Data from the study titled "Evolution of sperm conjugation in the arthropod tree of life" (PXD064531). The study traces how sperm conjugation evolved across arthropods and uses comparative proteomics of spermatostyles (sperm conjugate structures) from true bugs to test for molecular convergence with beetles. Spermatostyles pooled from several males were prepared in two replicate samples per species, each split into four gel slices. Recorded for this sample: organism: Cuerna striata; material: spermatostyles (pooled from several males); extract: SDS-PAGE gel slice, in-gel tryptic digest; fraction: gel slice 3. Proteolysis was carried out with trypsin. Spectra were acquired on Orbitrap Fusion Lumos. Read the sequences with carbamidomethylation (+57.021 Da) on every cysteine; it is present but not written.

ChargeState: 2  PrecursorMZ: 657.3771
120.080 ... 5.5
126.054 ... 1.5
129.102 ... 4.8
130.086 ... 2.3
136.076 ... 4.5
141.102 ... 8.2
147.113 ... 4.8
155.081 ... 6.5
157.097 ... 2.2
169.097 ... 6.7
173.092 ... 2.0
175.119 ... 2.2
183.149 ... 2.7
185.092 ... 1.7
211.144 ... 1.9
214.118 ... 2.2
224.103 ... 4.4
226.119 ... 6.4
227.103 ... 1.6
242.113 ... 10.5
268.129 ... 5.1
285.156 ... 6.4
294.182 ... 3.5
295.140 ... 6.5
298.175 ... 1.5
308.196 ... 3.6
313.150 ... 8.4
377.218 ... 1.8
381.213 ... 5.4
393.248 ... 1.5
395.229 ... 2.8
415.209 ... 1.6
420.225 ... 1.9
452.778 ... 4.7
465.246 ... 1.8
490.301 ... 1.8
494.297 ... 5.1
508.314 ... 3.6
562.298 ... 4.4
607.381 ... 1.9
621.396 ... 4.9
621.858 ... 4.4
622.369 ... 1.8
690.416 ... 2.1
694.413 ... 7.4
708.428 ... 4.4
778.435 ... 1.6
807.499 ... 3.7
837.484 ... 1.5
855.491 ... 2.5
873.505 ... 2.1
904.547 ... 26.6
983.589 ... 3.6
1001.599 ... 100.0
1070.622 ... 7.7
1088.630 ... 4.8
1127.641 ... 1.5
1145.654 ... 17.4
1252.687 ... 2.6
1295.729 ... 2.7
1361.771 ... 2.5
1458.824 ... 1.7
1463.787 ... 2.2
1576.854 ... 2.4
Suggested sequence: APGSPPLSILSFK
Chance of being right: 99%
PTMs: none
Protein: (S)-3-amino-2-methylpropionate transaminase (g.39442, A0A1B6FKA1)
Precursor neutral mass: 1312.740 Da
Order not fixed by the main ion series: none
Interpreted peaks:
120.080 ... 5.5 immonium F
126.054 ... 1.5 none
129.102 ... 4.8 y1-H2O
130.086 ... 2.3 y1-NH3
136.076 ... 4.5 none
141.102 ... 8.2 a2
147.113 ... 4.8 y1
155.081 ... 6.5 internal PG
157.097 ... 2.2 internal SP-CO
169.097 ... 6.7 b2
173.092 ... 2.0 none
175.119 ... 2.2 none
183.149 ... 2.7 internal PL-CO
185.092 ... 1.7 internal SP
211.144 ... 1.9 internal PL
214.118 ... 2.2 none
224.103 ... 4.4 internal PGS-H2O
226.119 ... 6.4 b3
227.103 ... 1.6 none
242.113 ... 10.5 internal PGS
268.129 ... 5.1 none
285.156 ... 6.4 a4
294.182 ... 3.5 y2
295.140 ... 6.5 b4-H2O
298.175 ... 1.5 internal PLS
308.196 ... 3.6 internal PPL
313.150 ... 8.4 b4
377.218 ... 1.8 none
381.213 ... 5.4 y3
393.248 ... 1.5 none
395.229 ... 2.8 internal SPPL
415.209 ... 1.6 none
420.225 ... 1.9 none
452.778 ... 4.7 y8++
465.246 ... 1.8 none
490.301 ... 1.8 none
494.297 ... 5.1 y4
508.314 ... 3.6 internal PPLSI
562.298 ... 4.4 none
607.381 ... 1.9 y5
621.396 ... 4.9 internal PPLSIL
621.858 ... 4.4 y12++
622.369 ... 1.8 none
690.416 ... 2.1 none
694.413 ... 7.4 y6
708.428 ... 4.4 none
778.435 ... 1.6 none
807.499 ... 3.7 y7
837.484 ... 1.5 none
855.491 ... 2.5 none
873.505 ... 2.1 none
904.547 ... 26.6 y8
983.589 ... 3.6 y9-H2O
1001.599 ... 100.0 y9
1070.622 ... 7.7 y10-H2O
1088.630 ... 4.8 y10
1127.641 ... 1.5 y11-H2O
1145.654 ... 17.4 y11
1252.687 ... 2.6 none
1295.729 ... 2.7 none
1361.771 ... 2.5 none
1458.824 ... 1.7 none
1463.787 ... 2.2 none
1576.854 ... 2.4 none